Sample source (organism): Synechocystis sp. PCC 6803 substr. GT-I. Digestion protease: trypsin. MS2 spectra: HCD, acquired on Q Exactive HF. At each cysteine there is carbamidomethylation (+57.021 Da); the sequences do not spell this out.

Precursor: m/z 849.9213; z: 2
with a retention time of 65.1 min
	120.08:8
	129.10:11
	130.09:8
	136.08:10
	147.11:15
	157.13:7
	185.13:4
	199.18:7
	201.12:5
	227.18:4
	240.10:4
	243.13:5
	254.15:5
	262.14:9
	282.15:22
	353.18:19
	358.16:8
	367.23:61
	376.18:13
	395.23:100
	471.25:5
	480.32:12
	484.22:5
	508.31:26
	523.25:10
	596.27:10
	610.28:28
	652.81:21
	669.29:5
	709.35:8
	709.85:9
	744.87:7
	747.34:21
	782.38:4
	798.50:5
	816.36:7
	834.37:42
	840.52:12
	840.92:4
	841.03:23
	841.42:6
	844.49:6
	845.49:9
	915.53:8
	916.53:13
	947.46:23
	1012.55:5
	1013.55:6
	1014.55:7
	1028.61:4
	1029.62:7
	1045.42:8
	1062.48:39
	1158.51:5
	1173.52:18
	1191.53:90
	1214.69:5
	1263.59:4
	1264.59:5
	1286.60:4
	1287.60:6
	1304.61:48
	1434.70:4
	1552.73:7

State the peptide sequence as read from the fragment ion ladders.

The neutral mass of the precursor (m/z 849.9213, 2+) is 1697.828 Da.

Reading from the C-terminal end, the y series starts at water plus a proton (19.018):
y1 147.11: +128.09 = K
y2 262.14: +115.03 = D
y3 376.18: +114.04 = N
y4 523.25: +147.07 = F
y5 610.28: +87.03 = S
y6 747.34: +137.06 = H
y7 834.37: +87.03 = S
y8 947.46: +113.09 = L/I
y9 1062.48: +115.02 = D
y10 1191.53: +129.05 = E
y11 1304.61: +113.08 = L/I
Difference between MH+ and the last y ion: 394.23 = a gap, not read here

b ladder from the N-terminus, baseline proton = 1.007:
b(n) 282.15: +281.14 = a gap, not read here
b(n) 395.23: +113.08 = L/I
b(n) 508.31: +113.08 = L/I
b(n) 1552.73: +1044.42 = a gap, not read here
From the final b ion to the full peptide (MH+, water subtracted): 128.09 = K

These singly charged ions give only part of the sequence: [281.14]LLEDLSHSFNDK. L is written for L/I.

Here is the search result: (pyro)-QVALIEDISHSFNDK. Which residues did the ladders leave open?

281.14 = (pyro)-QVA (calculated 281.138)
The whole peptide comes to 1697.826 Da, against 1697.828 measured.

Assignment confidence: near certain, 99%
Peak identities:
- b4+, 395.23
- y10+, 1191.53
- a4+, 367.23
- y11+, 1304.61
- y7+, 834.37
- y9+, 1062.48
- y5+, 610.28
- b5+, 508.31
- y8+, 947.46
- b3+, 282.15
- y6+, 747.34
- y11++, 652.81
- y10-H2O+, 1173.52
- y1+, 147.11
- y3+, 376.18
- a5+, 480.32
- y1-H2O+, 129.10
- y10++, 596.27
- y4+, 523.25
- y12++ isotope, 709.85
- y2+, 262.14
- imm(F), 120.08
- y1-NH3+, 130.09
- y12++, 709.35
- int(IED), 358.16
- y13++, 744.87
- int(LI-CO), 199.18
- b14+, 1552.73
- y7-H2O+, 816.36
- int(AL-CO), 157.13
- p-H2O++ isotope, 841.42
- y11-H2O+ isotope, 1287.60
- int(LIED), 471.25
- int(IE), 243.13
- a3+, 254.15
- int(IS), 201.12
- int(AL), 185.13
- y11-H2O+, 1286.60
- p-H2O++, 840.92
- int(LI), 227.18